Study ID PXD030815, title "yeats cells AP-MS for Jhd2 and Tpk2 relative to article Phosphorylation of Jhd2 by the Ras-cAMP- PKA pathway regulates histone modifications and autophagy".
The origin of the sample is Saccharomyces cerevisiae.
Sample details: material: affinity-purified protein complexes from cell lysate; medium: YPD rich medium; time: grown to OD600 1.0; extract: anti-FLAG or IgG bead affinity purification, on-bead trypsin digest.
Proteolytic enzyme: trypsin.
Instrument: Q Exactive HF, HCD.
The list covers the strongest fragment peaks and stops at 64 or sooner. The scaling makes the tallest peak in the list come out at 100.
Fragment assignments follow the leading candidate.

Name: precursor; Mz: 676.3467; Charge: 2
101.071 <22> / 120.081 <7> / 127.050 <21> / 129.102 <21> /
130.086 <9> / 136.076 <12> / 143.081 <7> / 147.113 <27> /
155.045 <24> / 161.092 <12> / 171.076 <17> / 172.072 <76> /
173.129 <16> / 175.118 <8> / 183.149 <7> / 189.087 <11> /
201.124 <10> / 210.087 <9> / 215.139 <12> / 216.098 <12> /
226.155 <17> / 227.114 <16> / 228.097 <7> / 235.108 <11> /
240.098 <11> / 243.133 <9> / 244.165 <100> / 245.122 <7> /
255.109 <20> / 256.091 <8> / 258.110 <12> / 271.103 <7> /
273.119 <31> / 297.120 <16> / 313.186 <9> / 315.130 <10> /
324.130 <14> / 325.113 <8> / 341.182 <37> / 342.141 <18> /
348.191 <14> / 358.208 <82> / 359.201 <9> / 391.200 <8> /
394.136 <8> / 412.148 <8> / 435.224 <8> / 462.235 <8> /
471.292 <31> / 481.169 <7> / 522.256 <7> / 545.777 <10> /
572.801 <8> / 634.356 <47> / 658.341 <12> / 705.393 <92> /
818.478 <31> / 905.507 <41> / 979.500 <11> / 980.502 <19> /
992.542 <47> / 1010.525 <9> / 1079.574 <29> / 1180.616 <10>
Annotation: y1-H2O (129.102), y1-NH3 (130.086), imm Y (136.076), y1 (147.113), b2-NH3 (155.045), internal TS-CO (161.092), internal TS-H2O (171.076), b2 (172.072), internal SI-CO (173.129), internal TS (189.087), internal SI (201.124), internal NT (216.098), y2-H2O (226.155), internal AY (235.108), y2 (244.165), a3 (245.122), b3-H2O (255.109), b3-NH3 (256.091), b3 (273.119), y3-NH3 (341.182), b4-H2O (342.141), internal IAY (348.191), y3 (358.208), internal YIN (391.200), internal SIAY (435.224), internal AYIN (462.235), y4 (471.292), y5 (634.356), y6 (705.393), y7 (818.478), y8 (905.507), y9 (992.542), y10 (1079.574), y11 (1180.616)
Peptide: GNTSSSIAYINPK (confidence 99%)
Elemental formula: C58H94N16O21; Theoretical neutral mass: 1350.6779 Da; Precursor error: +0.7 ppm; Matched intensity: 75%; Species: Saccharomyces cerevisiae; Measured neutral mass: 1350.679 Da; Specificity: one end was not made by the enzyme